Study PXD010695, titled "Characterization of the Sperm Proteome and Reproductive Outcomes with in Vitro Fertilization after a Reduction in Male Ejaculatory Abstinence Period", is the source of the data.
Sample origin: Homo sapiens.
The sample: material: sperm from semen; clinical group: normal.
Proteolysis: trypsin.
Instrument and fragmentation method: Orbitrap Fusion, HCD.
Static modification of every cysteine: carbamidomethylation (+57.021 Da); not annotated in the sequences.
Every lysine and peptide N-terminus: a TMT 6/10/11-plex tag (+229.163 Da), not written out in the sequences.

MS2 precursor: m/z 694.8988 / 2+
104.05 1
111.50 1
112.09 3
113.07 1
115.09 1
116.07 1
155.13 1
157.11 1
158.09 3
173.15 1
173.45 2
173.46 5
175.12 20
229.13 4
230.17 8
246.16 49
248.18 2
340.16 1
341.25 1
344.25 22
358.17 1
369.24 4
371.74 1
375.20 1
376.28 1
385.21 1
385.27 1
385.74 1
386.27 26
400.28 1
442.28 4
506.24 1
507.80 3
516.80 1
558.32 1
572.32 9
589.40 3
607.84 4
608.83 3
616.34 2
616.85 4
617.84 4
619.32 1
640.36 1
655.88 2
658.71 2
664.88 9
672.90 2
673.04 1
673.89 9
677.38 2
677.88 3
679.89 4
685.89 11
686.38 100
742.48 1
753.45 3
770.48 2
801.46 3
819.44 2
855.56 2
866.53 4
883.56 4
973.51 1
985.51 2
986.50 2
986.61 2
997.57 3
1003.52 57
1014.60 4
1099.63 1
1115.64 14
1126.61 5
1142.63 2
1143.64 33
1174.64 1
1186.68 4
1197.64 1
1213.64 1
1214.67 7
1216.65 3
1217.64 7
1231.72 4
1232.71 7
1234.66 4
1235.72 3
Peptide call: RPSSILMEAR
Confidence: firm, 99%
Elemental formula: C56[13C]4H106N17[15N]O17S
Cleavages seen: 7 of 9
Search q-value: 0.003
Protein: Acrosin (ACR, P10323)
Organism: Homo sapiens
Stretches of unproven order: P2-S3, S4-I5
Fragment annotation: 104.05: imm M; 112.09: imm R-NH3; 157.11: y1-H2O+; 158.09: y1-NH3+; 175.12: y1+; 229.13: y2-NH3+; 230.17: tag ion; 246.16: y2+; 358.17: y3-NH3+; 375.20: y3+; 385.21: internal PSSI; 385.74: b5++; 386.27: b1+; 442.28: b6++; 506.24: y4+; 507.80: b7++; 572.32: b8++; 607.84: b9++; 619.32: y5+; 640.36: b4-NH3+; 685.89: p-H2O++; 686.38: p-NH3++; 742.48: a5+; 753.45: b5-NH3+; 770.48: b5+; 819.44: y7+; 855.56: a6+; 866.53: b6-NH3+; 883.56: b6+; 985.51: y9-H2O+; 986.50: y9-NH3+; 986.61: a7+; 997.57: b7-NH3+; 1003.52: y9+; 1014.60: b7+; 1115.64: a8+; 1126.61: b8-NH3+; 1143.64: b8+; 1186.68: a9+; 1197.64: b9-NH3+; 1214.67: b9+